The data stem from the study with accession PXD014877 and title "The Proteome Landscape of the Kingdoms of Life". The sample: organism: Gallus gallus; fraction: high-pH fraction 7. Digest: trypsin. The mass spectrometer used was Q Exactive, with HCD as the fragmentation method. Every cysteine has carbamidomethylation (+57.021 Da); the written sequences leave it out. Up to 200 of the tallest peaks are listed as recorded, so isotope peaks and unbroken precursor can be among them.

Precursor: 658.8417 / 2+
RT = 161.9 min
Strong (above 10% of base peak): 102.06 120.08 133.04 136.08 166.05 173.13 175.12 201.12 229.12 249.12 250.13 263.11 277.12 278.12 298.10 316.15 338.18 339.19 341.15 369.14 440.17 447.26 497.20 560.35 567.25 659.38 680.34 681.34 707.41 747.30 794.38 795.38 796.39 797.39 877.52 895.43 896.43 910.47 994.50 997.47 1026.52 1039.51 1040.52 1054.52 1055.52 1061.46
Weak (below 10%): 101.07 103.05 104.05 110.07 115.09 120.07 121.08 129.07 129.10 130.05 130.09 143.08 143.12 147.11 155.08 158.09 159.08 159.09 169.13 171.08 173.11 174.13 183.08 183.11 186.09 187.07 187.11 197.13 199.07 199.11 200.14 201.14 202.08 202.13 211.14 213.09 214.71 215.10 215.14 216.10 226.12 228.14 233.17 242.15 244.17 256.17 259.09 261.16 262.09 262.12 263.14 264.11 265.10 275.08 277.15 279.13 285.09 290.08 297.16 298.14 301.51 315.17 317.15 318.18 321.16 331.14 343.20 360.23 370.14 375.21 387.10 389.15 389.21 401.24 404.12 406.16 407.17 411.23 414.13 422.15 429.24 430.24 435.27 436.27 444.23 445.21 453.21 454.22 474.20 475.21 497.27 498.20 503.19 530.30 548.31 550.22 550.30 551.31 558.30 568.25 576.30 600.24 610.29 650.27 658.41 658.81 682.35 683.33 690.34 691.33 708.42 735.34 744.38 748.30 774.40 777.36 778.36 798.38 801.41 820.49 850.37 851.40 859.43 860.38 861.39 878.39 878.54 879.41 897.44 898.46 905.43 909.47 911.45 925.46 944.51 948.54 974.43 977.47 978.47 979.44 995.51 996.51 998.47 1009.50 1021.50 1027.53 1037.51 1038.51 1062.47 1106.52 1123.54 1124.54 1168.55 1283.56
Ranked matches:
1) [Gln->pyro-Glu]-QADAAGLFLSNVK [very likely]
Chemical formula: C59H93N15O19; Share of listed intensity explained: 20%; Cleavages seen: 10 of 12; Observed mass: 1315.669 Da; Order taken from the database: Q1-A2, N11-V12
Marked peaks: y1 = 147.11, y3 = 360.23, y4 = 447.26, y5 = 560.35, y6 = 707.41, y7 = 820.49, y8 = 877.52, y9 = 948.54, b2 = 183.08, b3 = 298.10, b4 = 369.14, b5 = 440.17, b6 = 497.20, b7 = 610.29, y1-H2O = 129.10, y1-NH3 = 130.09, y3-NH3 = 343.20, y4-H2O = 429.24, y4-NH3 = 430.24, b2-NH3 = 166.05, a2 = 155.08, a4 = 341.15, internal AGL = 242.15, internal LSN-H2O = 297.16, internal LSN = 315.17, internal GLF = 318.18, immonium Q = 101.07, immonium F = 120.08, immonium F isotope = 121.08, b4 isotope = 370.14, b6 isotope = 498.20, y6 isotope = 708.42
Probably co-isolated: FEELNMDLFR, charge 2, m/z 657.31; its peaks: y1 = 175.12, b2 = 277.12, b3 = 406.16, y3 = 435.27, y4 = 550.30, y6 = 795.38, y8 = 1037.51